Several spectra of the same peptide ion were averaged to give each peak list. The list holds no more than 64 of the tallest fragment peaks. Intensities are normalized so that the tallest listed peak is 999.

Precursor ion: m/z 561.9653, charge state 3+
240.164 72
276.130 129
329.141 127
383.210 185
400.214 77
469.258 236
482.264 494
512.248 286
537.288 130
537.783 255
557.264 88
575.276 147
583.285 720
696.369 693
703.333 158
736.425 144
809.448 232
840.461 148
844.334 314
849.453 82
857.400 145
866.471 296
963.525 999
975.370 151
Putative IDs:
* SGTTVFQPGLLAEAHR (confidence 0.90)
Modified residues: none; Monoisotopic mass: 1682.8740 Da; Intensity explained: 81%; Bond coverage: 7 of 15; Stretches of unproven order: S1-Q7, A14-R16
Marked peaks: 963.525 y9 | 583.285 y5 | 696.369 y6 | 482.264 y9(2+) | 866.471 y8 | 512.248 y4 | 537.783 y10-NH3(2+) | 809.448 y7 | 383.210 y3 | 703.333 b7-H2O | 575.276 b6-H2O | 857.400 b9-H2O | 537.288 y10-H2O(2+) | 276.130 internal-FQ | 329.141 b4-H2O | 849.453 y8-NH3

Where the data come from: Organism(s): Zea mays. The experiment used CID for fragmentation.